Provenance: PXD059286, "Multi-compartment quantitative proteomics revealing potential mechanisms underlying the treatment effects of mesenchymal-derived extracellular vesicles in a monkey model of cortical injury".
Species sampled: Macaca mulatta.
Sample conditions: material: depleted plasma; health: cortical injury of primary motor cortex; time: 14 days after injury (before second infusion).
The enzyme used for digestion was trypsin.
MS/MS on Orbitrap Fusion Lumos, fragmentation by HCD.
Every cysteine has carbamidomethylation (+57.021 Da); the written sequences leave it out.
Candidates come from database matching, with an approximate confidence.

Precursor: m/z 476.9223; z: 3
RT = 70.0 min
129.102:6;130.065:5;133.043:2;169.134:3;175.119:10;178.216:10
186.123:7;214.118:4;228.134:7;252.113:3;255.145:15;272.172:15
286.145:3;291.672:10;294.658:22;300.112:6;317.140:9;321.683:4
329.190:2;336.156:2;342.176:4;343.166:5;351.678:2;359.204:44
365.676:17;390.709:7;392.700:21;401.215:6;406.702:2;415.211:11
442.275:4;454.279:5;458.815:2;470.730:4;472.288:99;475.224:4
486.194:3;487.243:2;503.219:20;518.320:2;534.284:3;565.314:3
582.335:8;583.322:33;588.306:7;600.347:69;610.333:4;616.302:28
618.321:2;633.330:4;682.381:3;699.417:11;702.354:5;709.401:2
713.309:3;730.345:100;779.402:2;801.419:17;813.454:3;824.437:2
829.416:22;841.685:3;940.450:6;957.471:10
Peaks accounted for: 175.119 is y1, 272.172 is y2, 359.204 is y3, 472.288 is y4, 600.347 is y5, 699.417 is y6, 813.454 is y7, 317.140 is b2, 503.219 is b3, 252.113 is b3^2, 616.302 is b4, 730.345 is b5, 365.676 is b5^2, 829.416 is b6, 415.211 is b6^2, 957.471 is b7, 255.145 is y2-17, 342.176 is y3-17, 454.279 is y4-18, 228.134 is y4-17^2, 582.335 is y5-18, 583.322 is y5-17, 291.672 is y5-18^2, 300.112 is b2-17, 486.194 is b3-17, 406.702 is b6-17^2, 940.450 is b7-17, 470.730 is b7-17^2, 133.043 is a1, 475.224 is a3, 588.306 is a4, 702.354 is a5, 801.419 is a6, 186.123 is int. NV-28, 214.118 is int. NV
Proposed peptides: {"CRWLNVQLSPR": "99%"}
Mods: only the fixed ones; Calculated mass: 1427.7456 Da; Mass error: -0.4 ppm; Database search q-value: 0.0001; Observed mass: 1427.745 Da